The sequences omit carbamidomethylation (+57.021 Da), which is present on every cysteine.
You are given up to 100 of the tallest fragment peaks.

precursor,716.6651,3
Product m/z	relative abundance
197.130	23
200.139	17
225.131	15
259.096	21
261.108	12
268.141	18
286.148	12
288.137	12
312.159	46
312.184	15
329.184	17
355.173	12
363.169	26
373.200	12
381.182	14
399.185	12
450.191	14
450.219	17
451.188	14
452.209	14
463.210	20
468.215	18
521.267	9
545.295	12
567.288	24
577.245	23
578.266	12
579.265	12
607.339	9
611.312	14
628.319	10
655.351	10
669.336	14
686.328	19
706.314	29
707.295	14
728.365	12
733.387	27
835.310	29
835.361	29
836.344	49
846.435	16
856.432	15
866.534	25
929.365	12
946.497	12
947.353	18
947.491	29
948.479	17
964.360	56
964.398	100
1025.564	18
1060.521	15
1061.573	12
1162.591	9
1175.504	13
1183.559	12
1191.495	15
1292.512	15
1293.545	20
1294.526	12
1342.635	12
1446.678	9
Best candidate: [Gln->pyro-Glu]-QLSSSVTGLTNIEEENCQR [0.90]
Elemental formula: C86H142N26O36S
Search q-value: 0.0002
From protein: Ras GTPase-activating-like protein IQGAP1 (IQGAP1, P46940)
Protein's organism: Homo sapiens
Identified fragments: y3 = 463.21, y4 = 577.25, y7 = 964.36, y9 = 1191.50, b3 = 312.16, b4 = 399.19, b7 = 686.33, b9 = 856.43, y2-NH3 = 286.15, y7-NH3 = 947.35, b4-H2O = 381.18, b5-H2O = 468.22, b6-H2O = 567.29, a2 = 197.13

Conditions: Origin (species): Homo sapiens. Sample conditions: material: induced pluripotent stem cells; strain: 32R1-P32. Digestion: trypsin. Mass spectrometer used: TripleTOF 5600.